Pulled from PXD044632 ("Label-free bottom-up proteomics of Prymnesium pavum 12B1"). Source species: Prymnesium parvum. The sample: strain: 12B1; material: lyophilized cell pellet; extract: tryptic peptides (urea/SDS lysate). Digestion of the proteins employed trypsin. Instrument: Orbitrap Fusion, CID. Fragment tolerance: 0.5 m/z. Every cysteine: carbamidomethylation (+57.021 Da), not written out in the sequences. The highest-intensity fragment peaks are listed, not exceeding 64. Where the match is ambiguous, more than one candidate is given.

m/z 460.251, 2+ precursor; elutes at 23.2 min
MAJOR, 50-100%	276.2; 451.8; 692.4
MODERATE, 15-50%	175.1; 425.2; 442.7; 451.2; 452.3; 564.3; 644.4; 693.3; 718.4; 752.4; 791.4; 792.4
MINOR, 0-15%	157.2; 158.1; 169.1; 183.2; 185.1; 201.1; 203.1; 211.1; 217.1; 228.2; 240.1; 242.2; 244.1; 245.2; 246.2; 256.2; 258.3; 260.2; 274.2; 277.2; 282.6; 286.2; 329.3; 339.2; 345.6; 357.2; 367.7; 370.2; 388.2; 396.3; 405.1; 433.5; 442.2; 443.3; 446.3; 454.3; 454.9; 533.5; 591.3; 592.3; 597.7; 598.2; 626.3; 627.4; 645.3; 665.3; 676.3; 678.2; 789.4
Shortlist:
  KVTWETR (prob. 99%)
Matched intensity: 47%
Bonds covered: 6 of 6
Protein match: aspartate-semialdehyde dehydrogenase (AB1Y20_021501, A0AB34JIF0)
Species: Prymnesium parvum
Precursor neutral mass: 918.487 Da
Residues the ladder does not order: none
Peak annotations: 175.1 (y(1)) | 276.2 (y(2)) | 405.1 (y(3)) | 591.3 (y(4)) | 692.4 (y(5)) | 791.4 (y(6)) | 228.2 (b(2)) | 329.3 (b(3)) | 644.4 (b(5)) | 157.2 (y(1)-18) | 388.2 (y(3)-17) | 211.1 (b(2)-17) | 626.3 (b(5)-18) | 627.4 (b(5)-17) | 451.2 (precursor-18^2+) | 592.3 (y(4) M+1) | 645.3 (b(5) M+1) | 693.3 (y(5) M+1) | 792.4 (y(6) M+1)